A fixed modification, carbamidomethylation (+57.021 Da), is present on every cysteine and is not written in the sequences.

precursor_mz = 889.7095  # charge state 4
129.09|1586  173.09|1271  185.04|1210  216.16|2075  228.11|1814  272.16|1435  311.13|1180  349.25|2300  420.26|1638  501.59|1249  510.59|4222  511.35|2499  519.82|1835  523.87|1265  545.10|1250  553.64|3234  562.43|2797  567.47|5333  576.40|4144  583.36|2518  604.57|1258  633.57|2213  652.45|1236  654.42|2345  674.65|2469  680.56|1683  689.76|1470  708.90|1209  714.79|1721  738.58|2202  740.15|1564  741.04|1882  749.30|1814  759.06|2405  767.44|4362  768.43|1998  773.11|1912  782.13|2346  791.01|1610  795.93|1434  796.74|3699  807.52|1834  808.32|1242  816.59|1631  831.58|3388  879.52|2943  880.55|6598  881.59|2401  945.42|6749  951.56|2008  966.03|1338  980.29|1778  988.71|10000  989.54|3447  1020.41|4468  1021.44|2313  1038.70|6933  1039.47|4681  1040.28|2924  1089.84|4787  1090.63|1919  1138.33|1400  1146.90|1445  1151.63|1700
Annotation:
* 349.25 = y_3 +TTK
* 420.26 = y_4 +A
* 583.36 = y_5 +Y
* 654.42 = y_6 +A
* 767.44 = y_7 +L
* 880.55 = y_8 +L
* 674.65 = y_12^2
* 738.58 = y_13^2 +K
* 831.58 = y_15^2 +AD
* 945.42 = y_17^2 +IN
* 988.71 = y_18^2 +S
* 1089.84 = y_20^2 +TT
* 1146.90 = y_21^2 +N
* 951.56 = b_10
* 519.82 = b_11^2 +S
* 1151.63 = b_12 +I
* 576.40 = b_12^2
* 791.01 = b_16^2
* 768.43 = y_7 isotope
* 881.59 = y_8 isotope
Candidate: AALPHM[Oxidation]GEGASIINTTSINADKPNQQLLAYATTK
Estimated probability: 99%
Could also be: none in contention
Modifications: oxidation on M6
Monoisotopic mass: 3554.8039 Da
Precursor mass error: +1.4 ppm
Matched intensity: 40%
Cleavages seen: 16 of 33

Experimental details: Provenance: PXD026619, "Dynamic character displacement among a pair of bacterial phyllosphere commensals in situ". Species in the dataset: Rhizobium sp. Leaf68 and Sphingomonas sp. Leaf257. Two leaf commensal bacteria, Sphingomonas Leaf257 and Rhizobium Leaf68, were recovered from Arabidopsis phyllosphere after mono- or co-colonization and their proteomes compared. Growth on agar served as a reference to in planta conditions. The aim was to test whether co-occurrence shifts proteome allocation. The proteins underwent trypsin digestion. The fragmentation method was HCD, and the measurements were made on Orbitrap Fusion. Fragment m/z values are accurate only to about 0.5.